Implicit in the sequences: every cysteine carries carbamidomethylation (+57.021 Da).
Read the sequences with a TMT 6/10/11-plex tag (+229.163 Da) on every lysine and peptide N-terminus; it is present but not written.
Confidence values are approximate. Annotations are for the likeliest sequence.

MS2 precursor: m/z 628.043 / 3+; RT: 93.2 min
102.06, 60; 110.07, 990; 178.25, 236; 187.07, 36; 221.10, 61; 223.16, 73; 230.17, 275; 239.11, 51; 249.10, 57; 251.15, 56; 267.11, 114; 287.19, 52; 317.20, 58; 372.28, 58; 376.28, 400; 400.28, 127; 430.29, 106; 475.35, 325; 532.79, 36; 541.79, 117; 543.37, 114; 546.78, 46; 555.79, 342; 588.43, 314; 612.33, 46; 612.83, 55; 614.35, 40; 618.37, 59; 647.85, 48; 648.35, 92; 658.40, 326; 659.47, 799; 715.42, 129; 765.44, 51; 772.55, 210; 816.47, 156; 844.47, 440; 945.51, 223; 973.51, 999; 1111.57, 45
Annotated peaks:
102.06: E immonium
110.07: H immonium
187.07: int GQ[+0.9840]
223.16: int HI-CO
230.17: intact tag
239.11: int EH-CO
249.10: int EH-H2O
251.15: int HI
267.11: int EH
317.20: b1
376.28: y1
430.29: b2
475.35: y2
543.37: b3
546.78: b8-H2O^2
555.79: b8^2
588.43: y3
612.33: b9^2
612.83: b9^2 13C
647.85: b10^2
658.40: b4
659.47: y4
715.42: b5
772.55: y5
816.47: a6
844.47: b6
945.51: a7
973.51: b7
Sequence: SLLDGQ[+0.9840]EHIALVK
Probability: 99%
Other possibilities: nothing close
Theoretical neutral mass: 1881.0977 Da; Bonds covered: 12 of 12; Source protein: Riboflavin biosynthesis protein RibBA (ribBA, B8FXB5); Location: 229-241; Organism: Desulfitobacterium hafniense; Precursor neutral mass: 1881.107 Da; Residues whose order the peaks leave open: none

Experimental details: The sample was obtained from Desulfitobacterium hafniense DCB-2. Sample conditions: strain: DCB-2; material: cells; extract: OFF-Gel peptide fraction; fraction: 03. Digested with trypsin. Fragmentation by HCD; spectra measured on Orbitrap Fusion Lumos.